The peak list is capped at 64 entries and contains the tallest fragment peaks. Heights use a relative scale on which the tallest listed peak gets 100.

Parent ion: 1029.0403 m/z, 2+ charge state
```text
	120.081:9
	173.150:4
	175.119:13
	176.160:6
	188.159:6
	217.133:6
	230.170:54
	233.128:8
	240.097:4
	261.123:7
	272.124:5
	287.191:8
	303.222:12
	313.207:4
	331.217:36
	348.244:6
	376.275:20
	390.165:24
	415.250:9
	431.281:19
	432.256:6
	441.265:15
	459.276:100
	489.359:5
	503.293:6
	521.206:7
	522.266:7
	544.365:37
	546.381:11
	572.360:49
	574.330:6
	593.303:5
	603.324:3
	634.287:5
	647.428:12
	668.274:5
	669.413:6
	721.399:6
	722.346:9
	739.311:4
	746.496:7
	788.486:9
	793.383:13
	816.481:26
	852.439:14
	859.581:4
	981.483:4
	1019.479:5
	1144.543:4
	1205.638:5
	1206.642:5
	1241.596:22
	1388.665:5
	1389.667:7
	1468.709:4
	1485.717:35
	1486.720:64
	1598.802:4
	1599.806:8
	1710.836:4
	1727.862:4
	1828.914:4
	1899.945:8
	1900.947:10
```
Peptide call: (tmt)-TQLPFPYEMFAAGISR [99%]
PTMs: a TMT 6/10/11-plex tag on the N-terminus | Chemical formula: C93[13C]4H146N21[15N]O25S | Calculated monoisotopic mass: 2056.0655 Da | Precursor mass error: +0.3 ppm | Intensity explained: 69% | Bond coverage: 13 of 15 | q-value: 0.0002 | Protein's organism: Drosophila melanogaster | Precursor neutral mass: 2056.066 Da
Interpreted peaks:
- F immonium, 120.08
- y1+, 175.12
- tag ion, 230.17
- internal PY-CO, 233.13
- internal PY, 261.12
- a1+, 303.22
- b1+, 331.22
- internal PYE, 390.17
- a2+, 431.28
- y4+, 432.26
- b2-H2O+, 441.27
- b2+, 459.28
- y5+, 503.29
- internal PYEM, 521.21
- a3+, 544.37
- b3+, 572.36
- y6+, 574.33
- internal PFPYE, 634.29
- internal PYEMF, 668.27
- b4+, 669.41
- y7+, 721.40
- internal PYEMFA, 739.31
- a5+, 788.49
- b5+, 816.48
- y8+, 852.44
- y9+, 981.48
- y10+, 1144.54
- b8+, 1205.64
- b8+ isotope, 1206.64
- y11+, 1241.60
- y12+, 1388.67
- y12+ isotope, 1389.67
- y13+, 1485.72
- y14+, 1598.80
- y14+ isotope, 1599.81

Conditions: Source organism: Drosophila melanogaster. The digestion used trypsin. The measurements used Orbitrap Fusion as the mass spectrometer and HCD for fragmentation.